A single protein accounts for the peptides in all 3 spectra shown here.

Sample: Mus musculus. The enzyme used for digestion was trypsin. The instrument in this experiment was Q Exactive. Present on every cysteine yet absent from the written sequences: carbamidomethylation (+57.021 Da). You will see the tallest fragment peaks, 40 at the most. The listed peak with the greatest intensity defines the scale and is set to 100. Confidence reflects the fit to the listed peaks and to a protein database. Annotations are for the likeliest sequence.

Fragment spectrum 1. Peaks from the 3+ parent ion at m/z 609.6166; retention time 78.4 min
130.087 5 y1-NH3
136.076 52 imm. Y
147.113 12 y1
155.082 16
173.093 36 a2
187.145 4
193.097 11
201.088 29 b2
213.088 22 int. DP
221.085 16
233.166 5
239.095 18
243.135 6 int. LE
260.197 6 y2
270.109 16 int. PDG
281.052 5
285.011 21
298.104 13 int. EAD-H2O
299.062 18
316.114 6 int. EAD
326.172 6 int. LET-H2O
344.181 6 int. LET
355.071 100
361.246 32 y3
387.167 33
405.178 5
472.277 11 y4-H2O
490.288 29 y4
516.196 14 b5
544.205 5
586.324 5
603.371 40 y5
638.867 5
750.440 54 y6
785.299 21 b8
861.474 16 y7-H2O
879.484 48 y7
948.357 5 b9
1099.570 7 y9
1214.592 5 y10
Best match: AEEADPDGYEFLETLK
Confidence: 99%

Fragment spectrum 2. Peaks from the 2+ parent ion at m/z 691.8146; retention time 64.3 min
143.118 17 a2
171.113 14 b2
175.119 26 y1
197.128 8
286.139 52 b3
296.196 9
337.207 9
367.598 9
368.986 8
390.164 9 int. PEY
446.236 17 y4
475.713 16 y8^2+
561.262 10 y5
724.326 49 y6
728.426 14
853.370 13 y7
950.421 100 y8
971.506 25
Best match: GLDFPEYDGVDR
Confidence: 99%

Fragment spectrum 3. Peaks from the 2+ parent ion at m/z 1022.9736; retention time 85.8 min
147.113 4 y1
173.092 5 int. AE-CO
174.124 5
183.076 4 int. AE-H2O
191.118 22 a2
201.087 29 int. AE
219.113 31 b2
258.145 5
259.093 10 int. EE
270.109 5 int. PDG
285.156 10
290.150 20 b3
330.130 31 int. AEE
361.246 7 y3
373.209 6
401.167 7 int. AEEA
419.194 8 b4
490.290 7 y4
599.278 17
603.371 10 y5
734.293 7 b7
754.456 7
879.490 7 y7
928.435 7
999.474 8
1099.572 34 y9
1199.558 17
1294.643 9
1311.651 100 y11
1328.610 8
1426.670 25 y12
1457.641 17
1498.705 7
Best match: AFAEEADPDGYEFLETLK
Confidence: 99%

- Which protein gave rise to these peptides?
  Calsequestrin-1 (Casq1, O09165).

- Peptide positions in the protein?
  GLDFPEYDGVDR (37-48), AFAEEADPDGYEFLETLK (287-304), AEEADPDGYEFLETLK (289-304).

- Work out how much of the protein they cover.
  Coverage = 30/405 residues = 7%.